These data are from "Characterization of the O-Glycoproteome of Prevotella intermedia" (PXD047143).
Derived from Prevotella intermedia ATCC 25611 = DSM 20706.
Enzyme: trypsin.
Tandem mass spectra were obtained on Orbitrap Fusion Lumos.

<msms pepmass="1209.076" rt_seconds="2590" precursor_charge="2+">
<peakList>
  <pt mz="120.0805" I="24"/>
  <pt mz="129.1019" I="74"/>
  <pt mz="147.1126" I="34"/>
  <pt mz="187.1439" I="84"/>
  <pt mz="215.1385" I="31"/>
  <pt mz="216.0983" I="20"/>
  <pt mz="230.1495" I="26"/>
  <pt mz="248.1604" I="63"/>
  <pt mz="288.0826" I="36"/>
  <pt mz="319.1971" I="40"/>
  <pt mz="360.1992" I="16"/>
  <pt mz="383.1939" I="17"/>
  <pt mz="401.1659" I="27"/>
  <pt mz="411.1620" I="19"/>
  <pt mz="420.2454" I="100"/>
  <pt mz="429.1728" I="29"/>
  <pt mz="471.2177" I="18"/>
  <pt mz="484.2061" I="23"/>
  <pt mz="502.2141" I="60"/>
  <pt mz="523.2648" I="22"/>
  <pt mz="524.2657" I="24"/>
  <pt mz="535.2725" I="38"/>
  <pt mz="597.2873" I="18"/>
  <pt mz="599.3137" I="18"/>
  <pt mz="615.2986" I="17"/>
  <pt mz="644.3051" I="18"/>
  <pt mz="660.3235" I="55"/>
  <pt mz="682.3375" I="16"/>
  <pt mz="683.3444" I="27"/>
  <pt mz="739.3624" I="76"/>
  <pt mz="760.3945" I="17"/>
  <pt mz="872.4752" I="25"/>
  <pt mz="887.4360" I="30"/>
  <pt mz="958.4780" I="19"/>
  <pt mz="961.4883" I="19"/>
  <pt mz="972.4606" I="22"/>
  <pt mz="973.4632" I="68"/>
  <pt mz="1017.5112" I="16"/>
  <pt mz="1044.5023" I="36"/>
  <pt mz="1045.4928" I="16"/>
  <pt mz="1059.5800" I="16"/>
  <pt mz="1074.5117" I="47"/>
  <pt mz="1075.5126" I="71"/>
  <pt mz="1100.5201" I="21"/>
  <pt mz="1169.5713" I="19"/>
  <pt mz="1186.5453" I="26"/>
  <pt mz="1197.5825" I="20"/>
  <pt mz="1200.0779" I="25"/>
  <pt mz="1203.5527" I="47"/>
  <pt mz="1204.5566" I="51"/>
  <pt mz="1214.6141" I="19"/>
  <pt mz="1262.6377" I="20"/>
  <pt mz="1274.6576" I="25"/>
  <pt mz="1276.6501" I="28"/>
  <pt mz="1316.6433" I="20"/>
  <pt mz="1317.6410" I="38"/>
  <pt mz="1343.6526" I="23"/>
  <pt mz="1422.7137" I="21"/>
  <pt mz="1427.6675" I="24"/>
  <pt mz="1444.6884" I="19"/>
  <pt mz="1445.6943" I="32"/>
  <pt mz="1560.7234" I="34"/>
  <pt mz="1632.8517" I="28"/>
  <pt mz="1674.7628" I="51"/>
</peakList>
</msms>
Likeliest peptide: TIDGDLKNDQ(deam)IETSFGFDTATK (weak, 55%) or TIDGDLKNDQIETSFGFDTATK at M+1 (very weak, 10%) or another sequence or form (very weak, 35%)
Peak labels (first sequence):
y4: 420.2454
a2: 187.1439
y7: 739.3624
y1-H2O: 129.1019
y9: 973.4632
y2: 248.1604
b5: 502.2141
y15: 1674.7628
y11 iso1: 1204.5566
y11: 1203.5527
y10: 1074.5117
y3: 319.1971
y5: 535.2725
int DGD: 288.0826
y19^2+: 1044.5023
y14: 1560.7234
y1: 147.1126
y13: 1445.6943
b2: 215.1385
int IDGD: 401.1659
y2-H2O: 230.1495
y11-NH3: 1186.5453
precursor-H2O^2+: 1200.0779
imm F: 120.0805
b13-NH3: 1427.6675
b12: 1343.6526
b5-H2O: 484.2061
b9: 972.4606
b11-NH3: 1197.5825
y12: 1316.6433
y17^2+: 958.4780
b13: 1444.6884
b6-H2O: 597.2873
b6: 615.2986
y6: 682.3375